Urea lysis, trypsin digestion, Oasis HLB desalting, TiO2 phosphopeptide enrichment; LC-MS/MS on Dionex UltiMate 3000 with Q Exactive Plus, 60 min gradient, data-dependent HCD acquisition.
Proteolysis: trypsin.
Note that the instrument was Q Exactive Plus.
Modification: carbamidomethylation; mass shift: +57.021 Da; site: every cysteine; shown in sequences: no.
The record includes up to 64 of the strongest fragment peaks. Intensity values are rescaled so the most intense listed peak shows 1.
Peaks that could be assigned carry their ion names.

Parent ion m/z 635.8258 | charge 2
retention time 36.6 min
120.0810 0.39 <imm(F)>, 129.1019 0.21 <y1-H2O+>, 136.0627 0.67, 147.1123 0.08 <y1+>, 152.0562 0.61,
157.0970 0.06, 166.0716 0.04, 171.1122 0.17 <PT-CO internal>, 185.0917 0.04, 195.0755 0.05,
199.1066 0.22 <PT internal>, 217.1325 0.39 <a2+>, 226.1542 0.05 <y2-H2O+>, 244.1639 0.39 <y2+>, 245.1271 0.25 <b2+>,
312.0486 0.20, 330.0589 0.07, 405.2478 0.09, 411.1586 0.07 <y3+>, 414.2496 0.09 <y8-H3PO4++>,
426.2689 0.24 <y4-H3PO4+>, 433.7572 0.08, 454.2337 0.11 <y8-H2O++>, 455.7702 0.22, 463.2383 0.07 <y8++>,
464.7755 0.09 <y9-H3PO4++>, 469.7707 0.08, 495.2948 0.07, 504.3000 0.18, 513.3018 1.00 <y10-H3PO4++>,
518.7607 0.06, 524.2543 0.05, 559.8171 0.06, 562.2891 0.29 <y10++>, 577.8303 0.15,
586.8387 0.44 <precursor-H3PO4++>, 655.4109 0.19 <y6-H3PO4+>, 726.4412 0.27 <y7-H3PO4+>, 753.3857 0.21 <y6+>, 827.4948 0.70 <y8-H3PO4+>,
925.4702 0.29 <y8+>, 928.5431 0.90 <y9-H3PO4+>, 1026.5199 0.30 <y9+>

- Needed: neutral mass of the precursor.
  Computed: 1269.637 Da. Method: (m/z − 1.00728) × 2.

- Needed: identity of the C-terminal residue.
  K, that is, lysine.

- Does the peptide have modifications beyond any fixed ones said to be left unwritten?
  Yes. To report: phosphorylation on S9.

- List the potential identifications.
  FPTTATKIS(ph)PK
Confidence: very strong, 99%

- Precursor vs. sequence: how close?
  From the calculated m/z, 635.8258, an error of 0.0 ppm follows.